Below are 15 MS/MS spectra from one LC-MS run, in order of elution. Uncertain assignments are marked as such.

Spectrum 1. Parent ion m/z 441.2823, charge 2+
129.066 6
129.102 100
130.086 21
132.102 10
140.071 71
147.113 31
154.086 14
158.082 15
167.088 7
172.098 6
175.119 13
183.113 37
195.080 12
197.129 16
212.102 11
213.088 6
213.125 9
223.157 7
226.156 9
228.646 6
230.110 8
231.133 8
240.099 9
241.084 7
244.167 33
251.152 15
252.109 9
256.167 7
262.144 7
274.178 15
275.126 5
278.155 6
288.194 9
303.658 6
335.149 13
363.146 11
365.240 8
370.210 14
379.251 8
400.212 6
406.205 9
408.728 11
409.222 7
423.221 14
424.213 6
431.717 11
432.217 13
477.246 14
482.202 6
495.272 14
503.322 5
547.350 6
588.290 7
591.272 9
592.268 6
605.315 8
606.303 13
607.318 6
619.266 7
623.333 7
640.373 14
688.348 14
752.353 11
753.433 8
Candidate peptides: {"KLHLKDK": "highly likely"}
PTMs: none | Chemical formula: C40H72N12O10 | Calculated monoisotopic mass: 880.5494 Da
Peak annotations: 129.10: y1-H2O+, 147.11: y1+, 130.09: y1-NH3+, 640.37: y5+, 379.25: b3+, 262.14: y2+, 503.32: y4+

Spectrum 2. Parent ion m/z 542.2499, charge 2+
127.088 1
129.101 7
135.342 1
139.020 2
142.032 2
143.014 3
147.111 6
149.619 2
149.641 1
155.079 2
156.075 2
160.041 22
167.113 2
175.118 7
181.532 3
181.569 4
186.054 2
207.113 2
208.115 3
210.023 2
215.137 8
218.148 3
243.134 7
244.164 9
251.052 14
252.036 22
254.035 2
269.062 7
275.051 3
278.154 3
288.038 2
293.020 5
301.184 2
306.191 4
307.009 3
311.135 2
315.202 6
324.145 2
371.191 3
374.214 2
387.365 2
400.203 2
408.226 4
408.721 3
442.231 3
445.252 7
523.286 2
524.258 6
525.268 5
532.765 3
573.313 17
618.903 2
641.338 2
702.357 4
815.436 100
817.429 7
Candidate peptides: {"M[Oxidation]FSEQAAQR": "highly likely"}
PTMs: oxidation on M1 | Chemical formula: C44H70N14O16S | Calculated monoisotopic mass: 1082.4815 Da
Peak annotations: 573.31: y5+, 445.25: y4+, 175.12: y1+, 702.36: y6+, 374.21: y3+

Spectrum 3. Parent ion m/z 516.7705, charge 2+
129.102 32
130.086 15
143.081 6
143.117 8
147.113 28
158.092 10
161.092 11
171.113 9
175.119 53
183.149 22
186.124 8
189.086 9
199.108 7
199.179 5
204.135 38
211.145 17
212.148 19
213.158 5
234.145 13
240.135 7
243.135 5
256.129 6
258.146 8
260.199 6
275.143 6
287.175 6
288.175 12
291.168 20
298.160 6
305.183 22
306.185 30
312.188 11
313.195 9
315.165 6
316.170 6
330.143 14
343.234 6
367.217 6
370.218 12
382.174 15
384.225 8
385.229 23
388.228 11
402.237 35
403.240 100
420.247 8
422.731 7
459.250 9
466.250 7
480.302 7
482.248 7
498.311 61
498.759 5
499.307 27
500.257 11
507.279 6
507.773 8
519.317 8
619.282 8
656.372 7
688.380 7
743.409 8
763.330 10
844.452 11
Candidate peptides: {"TSTSHVSVSK": "almost certain"}
PTMs: none | Chemical formula: C42H73N13O17 | Calculated monoisotopic mass: 1031.5247 Da
Peak annotations: 402.24: y4-H2O+, 129.10: y1-H2O+, 147.11: y1+, 130.09: y1-NH3+, 234.15: y2+, 161.09: a2+, 844.45: y8+, 189.09: b2+, 507.77: p-H2O++, 519.32: y5+, 420.25: y4+, 743.41: y7+, 466.25: y9++, 656.37: y6+, 422.73: y8++

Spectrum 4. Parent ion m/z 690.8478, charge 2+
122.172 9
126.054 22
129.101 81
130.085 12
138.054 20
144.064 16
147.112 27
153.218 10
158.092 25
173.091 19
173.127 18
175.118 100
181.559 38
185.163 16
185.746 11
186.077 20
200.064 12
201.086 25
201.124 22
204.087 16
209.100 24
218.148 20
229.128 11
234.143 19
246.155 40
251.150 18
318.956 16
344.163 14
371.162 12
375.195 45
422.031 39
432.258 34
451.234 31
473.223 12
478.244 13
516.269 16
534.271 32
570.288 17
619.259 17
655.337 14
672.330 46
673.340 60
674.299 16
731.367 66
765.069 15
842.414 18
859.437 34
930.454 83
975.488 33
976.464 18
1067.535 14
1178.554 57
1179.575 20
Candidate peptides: {"AEIHAQPSDKER": "almost certain"}
PTMs: none | Chemical formula: C57H93N19O21 | Calculated monoisotopic mass: 1379.6793 Da
Peak annotations: 175.12: y1+, 930.45: y8+, 731.37: y6+, 432.26: y3+, 859.44: y7+, 534.27: y9++, 451.23: b4+, 158.09: y1-NH3+, 201.09: b2+, 173.09: a2+, 842.41: y7-NH3+, 655.34: y11++, 1067.54: y9+

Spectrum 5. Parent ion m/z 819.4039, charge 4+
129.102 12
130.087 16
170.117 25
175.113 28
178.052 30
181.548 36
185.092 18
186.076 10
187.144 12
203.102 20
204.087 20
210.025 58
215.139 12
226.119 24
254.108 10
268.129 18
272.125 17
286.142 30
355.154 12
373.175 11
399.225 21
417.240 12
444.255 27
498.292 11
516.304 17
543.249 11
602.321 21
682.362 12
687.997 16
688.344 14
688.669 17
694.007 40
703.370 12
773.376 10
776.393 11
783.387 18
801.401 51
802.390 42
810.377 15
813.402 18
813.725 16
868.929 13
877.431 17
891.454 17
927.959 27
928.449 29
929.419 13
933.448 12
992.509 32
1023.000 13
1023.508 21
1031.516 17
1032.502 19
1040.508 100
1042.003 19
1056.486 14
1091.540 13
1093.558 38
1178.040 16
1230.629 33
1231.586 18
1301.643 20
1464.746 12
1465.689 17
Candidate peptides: {"TTTLVTTSTTSTPQTSTTYAHTTSTTSAPTAR": "highly likely"}
PTMs: none | Chemical formula: C135H224N38O56 | Calculated monoisotopic mass: 3273.5848 Da
Peak annotations: 1040.51: y20++, 694.01: y20+++, 1093.56: y11+, 1230.63: y12+, 992.51: y10+, 286.14: b3-H2O+, 444.26: y4+, 927.96: y18++, 602.32: y6+, 399.23: b4-H2O+, 203.10: b2+, 1301.64: y13+, 783.39: y15++, 185.09: b2-H2O+, 1031.52: y20-H2O++, 891.45: y9+, 516.30: b5+, 877.43: y17++, 1091.54: b21++, 868.93: y17-NH3++, 417.24: b4+, 703.37: y7+, 1464.75: y14+, 498.29: b5-H2O+

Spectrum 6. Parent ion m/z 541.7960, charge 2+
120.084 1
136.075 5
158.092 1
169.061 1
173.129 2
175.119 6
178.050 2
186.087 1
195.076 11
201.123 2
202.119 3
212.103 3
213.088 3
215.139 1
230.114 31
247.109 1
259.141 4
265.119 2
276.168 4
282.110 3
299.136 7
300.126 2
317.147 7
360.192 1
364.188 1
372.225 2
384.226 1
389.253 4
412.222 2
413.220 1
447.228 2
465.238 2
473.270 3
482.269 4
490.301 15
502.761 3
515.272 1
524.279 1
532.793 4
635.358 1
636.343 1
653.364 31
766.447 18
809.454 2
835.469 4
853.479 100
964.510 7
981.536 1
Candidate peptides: {"TGASRVHAAGR": "more likely than not", "TGASVRHAAGR": "less likely"}
Peak annotations (best match): 853.48: y8+, 230.11: b3+, 766.45: y7+, 317.15: b4+, 299.14: b4-H2O+, 964.51: y10-NH3+, 175.12: y1+, 532.79: p-H2O++, 835.47: y8-H2O+, 482.27: y10-H2O++, 212.10: b3-H2O+, 202.12: a3+, 158.09: y1-NH3+, 981.54: y10+

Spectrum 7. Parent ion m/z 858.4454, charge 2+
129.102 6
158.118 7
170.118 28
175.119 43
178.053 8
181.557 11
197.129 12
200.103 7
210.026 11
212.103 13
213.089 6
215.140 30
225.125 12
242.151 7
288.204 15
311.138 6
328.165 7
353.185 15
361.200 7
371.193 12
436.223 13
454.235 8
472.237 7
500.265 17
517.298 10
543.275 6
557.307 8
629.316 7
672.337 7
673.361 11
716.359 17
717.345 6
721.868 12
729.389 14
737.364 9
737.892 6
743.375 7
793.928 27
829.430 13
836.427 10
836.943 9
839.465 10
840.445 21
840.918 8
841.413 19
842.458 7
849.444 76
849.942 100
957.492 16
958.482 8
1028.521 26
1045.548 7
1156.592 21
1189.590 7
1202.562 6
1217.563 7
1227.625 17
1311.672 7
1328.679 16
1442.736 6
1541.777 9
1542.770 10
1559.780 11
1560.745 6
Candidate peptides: {"ELQTAQAQLSEWRR": "almost certain"}
PTMs: none | Chemical formula: C73H118N24O24 | Calculated monoisotopic mass: 1714.8751 Da
Peak annotations: 849.94: p-NH3++, 849.44: p-H2O++, 175.12: y1+, 215.14: a2+, 793.93: y13++, 1028.52: y8-NH3+, 1156.59: y9-NH3+, 1227.63: y10-NH3+, 500.27: y3-NH3+, 716.36: y5-NH3+, 957.49: y7-NH3+, 1328.68: y11-NH3+, 353.19: b3-H2O+, 829.43: y6-NH3+, 371.19: b3+, 225.13: b2-H2O+, 673.36: y11++, 517.30: y3+, 1542.77: b13+ iso1, 1541.78: b13+, 454.24: b4-H2O+, 629.32: y4-NH3+, 1045.55: y8+, 200.10: int AQ, 472.24: b4+, 242.15: int LQ, 543.28: b5+

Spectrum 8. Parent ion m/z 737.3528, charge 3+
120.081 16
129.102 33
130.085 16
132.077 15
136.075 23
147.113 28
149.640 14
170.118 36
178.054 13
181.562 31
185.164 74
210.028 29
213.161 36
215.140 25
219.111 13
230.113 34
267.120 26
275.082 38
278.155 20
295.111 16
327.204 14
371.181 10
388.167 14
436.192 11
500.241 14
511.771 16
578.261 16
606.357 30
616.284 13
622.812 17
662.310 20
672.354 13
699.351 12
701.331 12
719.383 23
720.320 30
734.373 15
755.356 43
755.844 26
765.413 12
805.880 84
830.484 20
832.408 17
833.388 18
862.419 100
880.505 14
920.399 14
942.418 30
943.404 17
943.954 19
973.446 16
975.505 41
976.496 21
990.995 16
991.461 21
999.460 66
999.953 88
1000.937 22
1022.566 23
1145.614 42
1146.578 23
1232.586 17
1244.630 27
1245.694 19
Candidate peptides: {"LVNC[Carbamidomethyl]LTGEGEDTRLSASEMK": "highly likely"}
PTMs: carbamidomethylation on C4 | Chemical formula: C89H152N26O35S2 | Calculated monoisotopic mass: 2209.0355 Da
Peak annotations: 862.42: y16++, 805.88: y15++, 185.16: a2+, 999.46: y18++, 755.36: y14++, 213.16: b2+, 129.10: y1-H2O+, 942.42: y17++, 147.11: y1+, 662.31: y12++, 278.16: y2+, 130.09: y1-NH3+, 511.77: y9++, 388.17: int NC[Carbamidomethyl]L, 327.20: b3+

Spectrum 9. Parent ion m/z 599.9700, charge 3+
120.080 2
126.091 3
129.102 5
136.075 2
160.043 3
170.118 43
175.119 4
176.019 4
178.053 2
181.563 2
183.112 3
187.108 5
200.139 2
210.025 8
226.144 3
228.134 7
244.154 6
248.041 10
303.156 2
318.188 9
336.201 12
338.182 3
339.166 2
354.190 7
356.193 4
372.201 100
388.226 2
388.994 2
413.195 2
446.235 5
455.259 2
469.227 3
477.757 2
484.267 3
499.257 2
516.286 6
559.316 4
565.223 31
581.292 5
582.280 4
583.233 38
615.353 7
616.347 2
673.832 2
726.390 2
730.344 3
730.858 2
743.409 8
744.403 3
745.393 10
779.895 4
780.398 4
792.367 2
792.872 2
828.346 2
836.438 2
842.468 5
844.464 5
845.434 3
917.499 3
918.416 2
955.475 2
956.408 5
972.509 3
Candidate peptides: {"TVHMMPMQVQVQVNR": "highly likely"}
PTMs: none | Chemical formula: C75H128N24O21S3 | Calculated monoisotopic mass: 1796.8848 Da
Peak annotations: 743.41: y6+, 615.35: y5+, 516.29: y4+, 842.47: y7+, 956.41: b8+, 175.12: y1+, 469.23: b4+, 338.18: b3+, 183.11: b2-H2O+, 828.35: b7+, 726.39: y6-NH3+, 730.86: y12++, 388.23: y3+, 499.26: y4-NH3+

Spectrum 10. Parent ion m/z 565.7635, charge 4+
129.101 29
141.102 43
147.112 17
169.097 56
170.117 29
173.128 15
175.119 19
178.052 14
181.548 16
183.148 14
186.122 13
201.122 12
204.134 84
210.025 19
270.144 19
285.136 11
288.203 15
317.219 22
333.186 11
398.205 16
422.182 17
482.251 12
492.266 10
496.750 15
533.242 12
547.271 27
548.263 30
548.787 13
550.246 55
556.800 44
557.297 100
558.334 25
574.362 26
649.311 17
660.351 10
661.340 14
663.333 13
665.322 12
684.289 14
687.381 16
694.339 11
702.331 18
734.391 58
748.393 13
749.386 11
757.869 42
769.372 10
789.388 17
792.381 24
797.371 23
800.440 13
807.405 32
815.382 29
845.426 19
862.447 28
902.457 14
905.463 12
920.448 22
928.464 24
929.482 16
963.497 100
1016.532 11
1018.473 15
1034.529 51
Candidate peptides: {"EELGHLQNDMTSLENDKMR": "highly likely"}
PTMs: none | Chemical formula: C91H150N28O35S2 | Calculated monoisotopic mass: 2259.0260 Da
Peak annotations: 807.41: b7+, 547.27: y9++, 792.38: y6+, 175.12: y1+, 789.39: b7-H2O+, 496.75: y8++, 1018.47: b9-H2O+, 661.34: b6-H2O+, 663.33: y5+, 905.46: y7+

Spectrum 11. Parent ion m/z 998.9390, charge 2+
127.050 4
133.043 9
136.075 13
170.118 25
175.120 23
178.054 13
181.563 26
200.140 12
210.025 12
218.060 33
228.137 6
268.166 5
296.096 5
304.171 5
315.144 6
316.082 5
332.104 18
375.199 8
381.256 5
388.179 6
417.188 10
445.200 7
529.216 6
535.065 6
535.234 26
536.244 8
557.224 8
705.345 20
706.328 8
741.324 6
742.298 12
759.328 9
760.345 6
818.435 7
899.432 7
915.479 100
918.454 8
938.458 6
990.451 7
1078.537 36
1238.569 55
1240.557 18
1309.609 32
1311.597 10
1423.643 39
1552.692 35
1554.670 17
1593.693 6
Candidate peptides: {"GC[Carbamidomethyl]NIENAC[Carbamidomethyl]YPLGIC[Carbamidomethyl]AER": "almost certain"}
PTMs: carbamidomethylation on C2, carbamidomethylation on C8 and carbamidomethylation on C14 | Chemical formula: C81H129N25O28S3 | Calculated monoisotopic mass: 1995.8601 Da
Peak annotations: 915.48: y8+, 1238.57: y10+, 1423.64: y12+, 1078.54: y9+, 1552.69: y13+, 218.06: b2+, 1309.61: y11+, 535.23: y4+, 175.12: y1+, 705.35: y6+, 332.10: b3+, 136.08: Y immonium, 200.14: int NI-CO, 133.04: C(cam) immonium, 375.20: y3+, 818.44: y7+, 228.14: int NI, 268.17: int PLG

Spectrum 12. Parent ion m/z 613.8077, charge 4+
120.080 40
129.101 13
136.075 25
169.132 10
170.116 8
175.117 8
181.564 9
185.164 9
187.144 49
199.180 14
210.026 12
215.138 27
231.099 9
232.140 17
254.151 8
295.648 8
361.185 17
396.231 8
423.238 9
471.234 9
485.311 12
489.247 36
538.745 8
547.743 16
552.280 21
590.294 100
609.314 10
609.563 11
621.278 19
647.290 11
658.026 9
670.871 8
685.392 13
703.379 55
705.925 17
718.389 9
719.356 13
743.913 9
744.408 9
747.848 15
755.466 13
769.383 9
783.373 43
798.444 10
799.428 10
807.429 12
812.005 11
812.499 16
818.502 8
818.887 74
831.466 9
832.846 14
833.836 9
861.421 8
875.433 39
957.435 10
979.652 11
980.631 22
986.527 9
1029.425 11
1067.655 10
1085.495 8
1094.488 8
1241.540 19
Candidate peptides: {"KSAYC[Carbamidomethyl]PYSHFPVGAALLTQEGR": "almost certain"}
PTMs: carbamidomethylation on C5 | Chemical formula: C110H166N30O32S | Calculated monoisotopic mass: 2451.2005 Da
Peak annotations: 590.29: y5+, 818.89: b15++, 703.38: y6+, 187.14: int LT-CO, 783.37: b14++, 120.08: F immonium, 875.43: b16++, 489.25: y4+, 215.14: int LT, 136.08: Y immonium, 621.28: b10++, 1241.54: b10+, 361.19: y3+, 232.14: y2+, 547.74: b9++, 747.85: b13++, 609.56: p-NH3++++, 609.31: p-H2O++++, 798.44: y7-H2O+, 957.44: b8+, 799.43: y7-NH3+, 471.23: y4-H2O+, 538.75: b9-H2O++, 295.65: y5++, 1094.49: b9+, 175.12: y1+, 670.87: y13-H2O++, 254.15: int PVG

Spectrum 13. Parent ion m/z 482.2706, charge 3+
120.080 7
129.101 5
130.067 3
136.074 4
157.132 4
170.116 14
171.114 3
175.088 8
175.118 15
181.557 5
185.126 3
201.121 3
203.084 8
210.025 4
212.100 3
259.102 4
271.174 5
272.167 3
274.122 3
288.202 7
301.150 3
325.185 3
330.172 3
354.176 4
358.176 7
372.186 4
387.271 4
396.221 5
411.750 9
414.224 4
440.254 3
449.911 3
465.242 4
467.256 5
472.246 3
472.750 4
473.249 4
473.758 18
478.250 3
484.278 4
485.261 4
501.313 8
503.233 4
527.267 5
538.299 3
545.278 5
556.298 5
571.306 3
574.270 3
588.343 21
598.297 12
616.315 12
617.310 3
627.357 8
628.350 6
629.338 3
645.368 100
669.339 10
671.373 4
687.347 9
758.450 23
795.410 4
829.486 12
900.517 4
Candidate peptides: {"MALGTAAALGSNVIR": "almost certain"}
PTMs: none | Chemical formula: C61H109N19O19S | Calculated monoisotopic mass: 1443.7868 Da
Peak annotations: 645.37: y6+, 758.45: y7+, 588.34: y5+, 175.12: y1+, 598.30: b7-H2O+, 829.49: y8+, 616.32: b7+, 669.34: b8-H2O+, 687.35: b8+, 175.09: a2+, 501.31: y4+, 627.36: y6-H2O+, 203.08: b2+, 288.20: y2+, 628.35: y6-NH3+, 527.27: b6-H2O+, 545.28: b6+, 271.17: y2-NH3+, 157.13: int AL-CO, 900.52: y9+, 372.19: int LGSN, 387.27: y3+, 259.10: int GSN, 185.13: int AL, 301.15: int SNV, 171.11: int LG

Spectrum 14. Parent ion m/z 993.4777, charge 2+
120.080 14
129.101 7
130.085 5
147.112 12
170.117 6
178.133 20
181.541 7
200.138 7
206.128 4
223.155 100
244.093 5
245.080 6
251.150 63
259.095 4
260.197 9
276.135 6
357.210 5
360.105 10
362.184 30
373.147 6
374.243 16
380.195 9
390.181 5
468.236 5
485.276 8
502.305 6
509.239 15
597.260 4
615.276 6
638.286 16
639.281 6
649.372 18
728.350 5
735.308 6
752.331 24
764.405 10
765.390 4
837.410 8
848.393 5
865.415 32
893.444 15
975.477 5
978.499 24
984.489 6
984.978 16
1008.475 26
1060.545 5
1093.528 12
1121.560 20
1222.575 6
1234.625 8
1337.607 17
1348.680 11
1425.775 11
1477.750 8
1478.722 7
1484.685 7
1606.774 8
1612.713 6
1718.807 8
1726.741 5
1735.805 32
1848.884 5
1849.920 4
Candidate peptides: {"HIEEENLIDEDFQNLK": "almost certain"}
PTMs: none | Chemical formula: C86H132N22O32 | Calculated monoisotopic mass: 1984.9378 Da
Peak annotations: 223.16: a2+, 251.15: b2+, 865.42: b7+, 1735.81: y14+, 362.18: b3-H2O+, 1008.48: y8+, 978.50: b8+, 752.33: b6+, 1121.56: y9+, 649.37: y5+, 1337.61: b11+, 638.29: b5+, 984.98: p-NH3++, 374.24: y3+, 509.24: b4+, 893.44: y7+, 120.08: F immonium, 1093.53: b9+, 147.11: y1+, 1348.68: y11+, 360.11: int DED, 764.41: y6+, 380.20: b3+, 260.20: y2+, 1718.81: y14-NH3+, 1606.77: y13+, 485.28: y4-NH3+, 1234.63: y10+, 1477.75: y12+, 1484.69: b12+, 1222.58: b10+, 245.08: int DE, 984.49: p-H2O++, 276.14: int FQ, 502.31: y4+, 1612.71: b13+, 735.31: b6-NH3+, 357.21: y3-NH3+, 848.39: b7-NH3+, 244.09: int EN, 130.09: y1-NH3+, 1726.74: b14+, 1848.88: y15+, 390.18: int FQN, 259.10: int EE

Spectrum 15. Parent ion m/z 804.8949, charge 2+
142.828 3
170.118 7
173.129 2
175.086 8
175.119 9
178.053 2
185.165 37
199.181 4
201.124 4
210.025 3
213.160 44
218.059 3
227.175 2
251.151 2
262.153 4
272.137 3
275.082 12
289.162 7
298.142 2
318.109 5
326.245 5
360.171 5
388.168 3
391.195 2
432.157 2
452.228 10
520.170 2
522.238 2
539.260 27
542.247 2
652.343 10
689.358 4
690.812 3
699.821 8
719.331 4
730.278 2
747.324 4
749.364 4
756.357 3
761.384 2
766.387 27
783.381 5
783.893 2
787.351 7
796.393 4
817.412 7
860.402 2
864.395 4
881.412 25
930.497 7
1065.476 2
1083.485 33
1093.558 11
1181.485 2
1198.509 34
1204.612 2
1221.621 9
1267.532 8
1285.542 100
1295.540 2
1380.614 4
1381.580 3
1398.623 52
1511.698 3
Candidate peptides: {"C[Carbamidomethyl]GGIQYLQNAIESR": "highly likely"}
PTMs: carbamidomethylation on C1 | Chemical formula: C67H109N21O23S | Calculated monoisotopic mass: 1607.7726 Da
Peak annotations: 275.08: b3+, 1093.56: y9+, 175.12: y1+, 1221.62: y10+, 930.50: y8+, 817.41: y7+, 360.17: a4+, 796.39: p-NH3++, 262.15: y2+, 689.36: y6+, 218.06: b2+, 388.17: b4+, 391.20: y3+, 1204.61: y10-NH3+

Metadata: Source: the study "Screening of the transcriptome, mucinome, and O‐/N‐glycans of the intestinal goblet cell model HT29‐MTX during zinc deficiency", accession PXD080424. Organism(s): Homo sapiens. Proteins were cut into peptides with trypsin. Peptides were fragmented with HCD and the spectra were recorded on Orbitrap Eclipse.